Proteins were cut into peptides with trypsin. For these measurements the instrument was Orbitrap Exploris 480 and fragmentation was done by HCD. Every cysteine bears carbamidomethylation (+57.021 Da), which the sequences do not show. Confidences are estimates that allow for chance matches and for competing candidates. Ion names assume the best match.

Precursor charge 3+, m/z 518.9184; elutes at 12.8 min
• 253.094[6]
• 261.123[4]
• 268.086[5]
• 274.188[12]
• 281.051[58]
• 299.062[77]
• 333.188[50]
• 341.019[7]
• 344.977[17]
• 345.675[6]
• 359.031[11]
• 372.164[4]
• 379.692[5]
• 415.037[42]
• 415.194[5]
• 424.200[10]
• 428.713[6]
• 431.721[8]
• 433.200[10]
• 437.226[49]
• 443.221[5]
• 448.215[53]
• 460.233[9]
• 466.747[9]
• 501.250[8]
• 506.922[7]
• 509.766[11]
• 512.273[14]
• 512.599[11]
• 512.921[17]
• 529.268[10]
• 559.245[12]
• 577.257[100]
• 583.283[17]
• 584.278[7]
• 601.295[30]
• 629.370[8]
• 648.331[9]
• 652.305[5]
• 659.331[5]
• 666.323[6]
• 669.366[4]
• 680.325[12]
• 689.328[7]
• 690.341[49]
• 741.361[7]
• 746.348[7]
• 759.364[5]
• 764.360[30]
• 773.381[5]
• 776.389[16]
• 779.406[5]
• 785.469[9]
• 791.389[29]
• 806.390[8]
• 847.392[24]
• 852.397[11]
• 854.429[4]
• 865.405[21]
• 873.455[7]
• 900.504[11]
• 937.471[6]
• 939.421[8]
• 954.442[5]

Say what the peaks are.
577.257 y5 | 448.215 y4 | 333.188 y3 | 690.341 y6 | 601.295 b6 | 764.360 b7 | 791.389 y7 | 847.392 b8-H2O | 865.405 b8 | 583.283 b6-H2O | 559.245 y5-H2O | 424.200 b8-H2O^2+ | 746.348 b7-H2O | 345.675 y6^2+ | 443.221 b4 | 773.381 y7-H2O

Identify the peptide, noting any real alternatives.
KQADGTYTLEDGTR
Match confidence: near certain

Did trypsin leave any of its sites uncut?
1, namely after K1.

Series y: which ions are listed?
y3, y4, y5, y6 and y7.

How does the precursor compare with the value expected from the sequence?
m/z (calc) = 518.9180; error = +0.8 ppm.